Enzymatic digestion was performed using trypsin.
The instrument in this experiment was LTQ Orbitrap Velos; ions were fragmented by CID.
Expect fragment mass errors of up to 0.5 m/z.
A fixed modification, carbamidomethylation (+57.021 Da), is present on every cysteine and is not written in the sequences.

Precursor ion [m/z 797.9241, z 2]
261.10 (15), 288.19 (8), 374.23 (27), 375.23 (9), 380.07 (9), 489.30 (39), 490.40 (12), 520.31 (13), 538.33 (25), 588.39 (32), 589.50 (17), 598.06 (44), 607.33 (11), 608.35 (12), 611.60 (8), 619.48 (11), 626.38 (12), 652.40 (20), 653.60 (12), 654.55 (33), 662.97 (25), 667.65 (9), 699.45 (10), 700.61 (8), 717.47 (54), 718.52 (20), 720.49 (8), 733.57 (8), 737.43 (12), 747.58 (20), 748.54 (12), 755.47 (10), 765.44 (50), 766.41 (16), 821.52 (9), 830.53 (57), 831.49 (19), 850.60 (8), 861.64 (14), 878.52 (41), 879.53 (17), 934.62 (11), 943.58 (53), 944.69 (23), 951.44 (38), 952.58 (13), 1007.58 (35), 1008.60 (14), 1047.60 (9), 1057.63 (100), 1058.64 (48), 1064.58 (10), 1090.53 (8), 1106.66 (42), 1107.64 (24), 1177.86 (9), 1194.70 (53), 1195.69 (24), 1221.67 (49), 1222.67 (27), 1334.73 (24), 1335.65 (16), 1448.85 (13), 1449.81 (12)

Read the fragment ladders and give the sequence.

A neutral mass of 1593.834 Da follows from the precursor at m/z 797.9241 with charge 2+.

y ions: C-terminus first, starting mass water plus a proton (19.018):
y2 261.10: +242.08 = tentatively E + L/I, or K/Q + N, order unknown
y3 374.23: +113.13 = L/I
y4 489.30: +115.07 = D
y5 588.39: +99.09 = V
y6 717.47: +129.08 = E
y7 830.53: +113.06 = L/I
y8 943.58: +113.05 = L/I
y9 1057.63: +114.05 = N
y10 1194.70: +137.07 = H
Beyond the last y ion, up to the whole peptide (MH+): 400.14 = an unread stretch

b ladder, starting at 1.007 for a proton, read from the N-terminus:
b ion 288.19: +287.18 = tentatively M + R, or T + W, order unknown
b ion 538.33: +250.14 = tentatively H + L/I, or S + Y, order unknown
b ion 652.40: +114.07 = N
b ion 765.44: +113.04 = L/I
b ion 878.52: +113.08 = L/I
b ion 1007.58: +129.06 = E
b ion 1106.66: +99.08 = V
b ion 1221.67: +115.01 = D
b ion 1334.73: +113.06 = L/I
b ion 1448.85: +114.12 = N
The last b ion falls 127.98 short of MH+ minus water, which corresponds to K/Q

Across the two ladders, b 288.19 to the complement of y 1194.70: 112.96 = L/I

Reading, N- to C-terminus: (287.18 Da)LHNLLEVDLN(K/Q) (unresolved stretches are given as masses). I and L are not distinguished.

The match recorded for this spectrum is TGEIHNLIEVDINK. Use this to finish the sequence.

TGE accounts for the 287.18 gap (calc. 287.112).
The peptide's calculated mass is 1593.836 Da.

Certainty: very high, 99%
Annotated peaks: 1057.63 -> y9, 830.53 -> y7, 717.47 -> y6, 943.58 -> y8, 1194.70 -> y10, 765.44 -> b7, 1221.67 -> b11, 1058.64 -> y9 13C, 598.06 -> y10^2, 1106.66 -> b10, 878.52 -> b8, 489.30 -> y4, 1007.58 -> b9, 654.55 -> y11^2, 588.39 -> y5, 1222.67 -> b11 13C, 374.23 -> y3, 538.33 -> b5, 1334.73 -> b12, 1107.64 -> b10 13C, 1195.69 -> y10 13C, 944.69 -> y8 13C, 718.52 -> y6 13C, 652.40 -> b6, 747.58 -> y13^2 or b7-H2O, 831.49 -> y7 13C, 879.53 -> b8 13C, 766.41 -> b7 13C, 1335.65 -> b12 13C, 261.10 -> y2, 1008.60 -> b9 13C, 520.31 -> b5-H2O, 1448.85 -> b13, 490.40 -> y4 13C, 737.43 -> a7, 1449.81 -> b13 13C, 699.45 -> y6-H2O, 375.23 -> y3 13C, 611.60 -> b11^2, 288.19 -> b3